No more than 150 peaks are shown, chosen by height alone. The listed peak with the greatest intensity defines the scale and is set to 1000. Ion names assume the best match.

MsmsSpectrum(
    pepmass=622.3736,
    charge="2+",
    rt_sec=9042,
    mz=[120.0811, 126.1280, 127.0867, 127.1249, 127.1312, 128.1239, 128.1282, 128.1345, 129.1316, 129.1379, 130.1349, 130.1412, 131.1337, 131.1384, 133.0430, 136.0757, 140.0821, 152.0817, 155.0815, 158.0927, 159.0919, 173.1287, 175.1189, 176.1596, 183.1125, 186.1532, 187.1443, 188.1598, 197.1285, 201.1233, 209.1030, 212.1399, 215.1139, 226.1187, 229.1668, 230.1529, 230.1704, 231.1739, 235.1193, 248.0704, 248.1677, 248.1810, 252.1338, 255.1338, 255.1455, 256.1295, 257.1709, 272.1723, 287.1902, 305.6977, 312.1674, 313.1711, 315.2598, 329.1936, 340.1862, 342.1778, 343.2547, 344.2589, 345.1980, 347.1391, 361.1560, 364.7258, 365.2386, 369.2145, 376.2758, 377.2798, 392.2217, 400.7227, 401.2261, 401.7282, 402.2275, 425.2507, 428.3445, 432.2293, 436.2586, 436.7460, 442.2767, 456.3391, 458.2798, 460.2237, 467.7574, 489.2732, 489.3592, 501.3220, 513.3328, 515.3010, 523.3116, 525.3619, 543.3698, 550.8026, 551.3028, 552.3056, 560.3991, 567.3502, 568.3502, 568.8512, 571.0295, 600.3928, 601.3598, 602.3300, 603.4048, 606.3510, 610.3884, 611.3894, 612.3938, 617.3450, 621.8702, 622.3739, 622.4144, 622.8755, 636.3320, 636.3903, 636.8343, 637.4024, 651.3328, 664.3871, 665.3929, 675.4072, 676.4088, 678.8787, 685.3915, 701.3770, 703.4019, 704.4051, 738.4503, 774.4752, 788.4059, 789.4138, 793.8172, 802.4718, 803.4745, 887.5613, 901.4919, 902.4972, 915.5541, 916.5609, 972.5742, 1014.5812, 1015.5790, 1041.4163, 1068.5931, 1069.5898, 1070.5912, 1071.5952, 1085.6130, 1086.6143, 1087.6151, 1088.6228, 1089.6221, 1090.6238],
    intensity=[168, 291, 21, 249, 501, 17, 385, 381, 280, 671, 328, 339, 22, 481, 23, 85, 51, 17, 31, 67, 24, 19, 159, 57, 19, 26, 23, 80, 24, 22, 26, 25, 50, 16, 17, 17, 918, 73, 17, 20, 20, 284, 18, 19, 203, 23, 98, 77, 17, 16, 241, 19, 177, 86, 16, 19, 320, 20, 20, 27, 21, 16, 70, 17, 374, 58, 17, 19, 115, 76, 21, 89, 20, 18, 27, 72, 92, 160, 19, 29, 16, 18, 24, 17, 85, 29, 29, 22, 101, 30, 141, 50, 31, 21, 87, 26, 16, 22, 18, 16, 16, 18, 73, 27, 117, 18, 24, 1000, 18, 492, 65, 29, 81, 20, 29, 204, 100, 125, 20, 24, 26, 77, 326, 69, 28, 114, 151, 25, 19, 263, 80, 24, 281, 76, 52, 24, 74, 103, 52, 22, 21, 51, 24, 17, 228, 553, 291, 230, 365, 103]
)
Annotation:
prec²⁺	622.37
whole tag	230.17
reporter	129.14
reporter	127.13
prec²⁺ iso1	622.88
reporter	131.14
reporter	128.13
reporter	128.13
reporter	130.14
reporter	130.13
b4	703.40
b1	343.25
reporter	126.13
y8	901.49
reporter	129.13
b5	802.47
reporter	127.12
y3-NH3	312.17
y2-NH3	255.15
a1	315.26
b2	456.34
y1	175.12
y7	788.41
a4	675.41
a5	774.48
b3	543.37
y4	442.28
y4-NH3	425.25
y3	329.19
b5 iso1	803.47
y2	272.17
y6	701.38
y8 iso1	902.50
b7	972.57
whole tag iso1	231.17
b4 iso1	704.41
y1-NH3	158.09
b6	915.55
int LSC(+57.02)V	460.22
int SC(+57.02)V	347.14
b4-H2O	685.39
y7 iso1	789.41
a6	887.56
b6 iso1	916.56
C(cam) immonium	133.04
b3-H2O	525.36
reporter	131.13
int LSC(+57.02)	361.16
a4 iso1	676.41
a2	428.34
b1 iso1	344.26
y3-NH3 iso1	313.17
reporter	128.12
Top hit: (+229.16)-LLSC(+57.02)VLGPR 0.99
Calculated monoisotopic mass: 1242.7321 Da; Bond coverage: 8 of 8; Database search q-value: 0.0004; Organism: Homo sapiens; Order not shown by the fragments: none

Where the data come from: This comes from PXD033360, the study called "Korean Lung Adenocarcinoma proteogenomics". Species: Homo sapiens. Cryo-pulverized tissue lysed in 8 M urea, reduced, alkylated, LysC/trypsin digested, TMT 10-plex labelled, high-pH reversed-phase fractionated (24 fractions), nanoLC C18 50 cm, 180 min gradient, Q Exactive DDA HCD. Conditions of this sample: material: lung tissue; clinical group: never-smoker lung adenocarcinoma without EGFR or ALK alteration; extract: tryptic peptides, high-pH reversed-phase fraction, global proteome; fraction: 5. The proteins were cleaved with trypsin. The peptide ions were fragmented by HCD; the mass spectrometer was Q Exactive.